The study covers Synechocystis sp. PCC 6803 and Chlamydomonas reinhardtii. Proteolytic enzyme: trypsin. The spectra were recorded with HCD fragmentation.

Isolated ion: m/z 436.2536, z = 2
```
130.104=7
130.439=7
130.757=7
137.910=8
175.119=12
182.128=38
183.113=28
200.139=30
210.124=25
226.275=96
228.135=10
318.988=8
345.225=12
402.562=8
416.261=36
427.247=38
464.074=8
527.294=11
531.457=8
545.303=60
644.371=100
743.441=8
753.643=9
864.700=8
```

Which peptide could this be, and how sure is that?
QVVEAAVR - high, 99%

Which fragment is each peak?
y1 +R (175.12), y3 +AV (345.23), y4 +A (416.26), y5 +E (545.30), y6 +V (644.37), y7 +V (743.44), b2 +QV (228.14), y5-H2O (527.29), b2-H2O (210.12), a2 (200.14), precursor-H2O^2 (427.25)

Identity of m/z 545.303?
Peak m/z 545.303 -> y5: the last 5 residues (EAAVR), charge 1+.